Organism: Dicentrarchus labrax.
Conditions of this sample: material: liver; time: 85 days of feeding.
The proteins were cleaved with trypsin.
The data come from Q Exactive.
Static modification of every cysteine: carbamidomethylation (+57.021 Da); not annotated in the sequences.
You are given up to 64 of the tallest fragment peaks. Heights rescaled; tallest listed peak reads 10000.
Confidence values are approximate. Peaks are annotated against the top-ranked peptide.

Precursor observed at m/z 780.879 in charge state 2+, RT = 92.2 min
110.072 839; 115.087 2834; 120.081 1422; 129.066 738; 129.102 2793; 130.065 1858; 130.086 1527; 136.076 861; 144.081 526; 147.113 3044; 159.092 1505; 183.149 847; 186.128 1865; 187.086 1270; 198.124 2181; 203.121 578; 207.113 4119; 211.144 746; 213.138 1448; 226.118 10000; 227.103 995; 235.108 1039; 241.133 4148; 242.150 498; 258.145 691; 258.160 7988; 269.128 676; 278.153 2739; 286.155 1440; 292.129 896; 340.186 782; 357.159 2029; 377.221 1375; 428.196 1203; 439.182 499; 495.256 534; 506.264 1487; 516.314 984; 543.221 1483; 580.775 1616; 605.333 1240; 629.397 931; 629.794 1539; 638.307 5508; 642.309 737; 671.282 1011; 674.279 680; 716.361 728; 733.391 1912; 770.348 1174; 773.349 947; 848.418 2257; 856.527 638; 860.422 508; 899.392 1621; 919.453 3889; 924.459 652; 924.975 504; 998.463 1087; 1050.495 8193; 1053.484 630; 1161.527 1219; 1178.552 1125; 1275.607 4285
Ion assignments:
m/z 147.113: y1+ +K
m/z 278.153: y2+ +M
m/z 377.221: y3+ +V
m/z 506.264: y4+ +E
m/z 605.333: y5+ +V
m/z 733.391: y6+ +Q
m/z 848.418: y7+ +D
m/z 919.453: y8+ +A
m/z 1050.495: y9+ +M
m/z 1178.552: y10+ +Q
m/z 1275.607: y11+ +P
m/z 638.307: y11++
m/z 286.155: b2+ +WV
m/z 642.309: b5+ +PQM
m/z 129.102: y1-H2O+
m/z 130.086: y1-NH3+
m/z 716.361: y6-NH3+
m/z 1161.527: y10-NH3+
m/z 580.775: y10-H2O++
m/z 629.794: y11-NH3++
m/z 258.160: a2+
m/z 198.124: int(PQ-CO)
m/z 226.118: int(PQ)
m/z 357.159: int(PQM)
m/z 428.196: int(PQMA)
m/z 543.221: int(PQMAD)
m/z 671.282: int(PQMADQ)
m/z 159.092: imm W
Interpretation: WVPQMADQVEVMK (0.99)
Formula: C69H109N17O20S2
Monoisotopic mass: 1559.7476 Da
Bond coverage: 11 of 12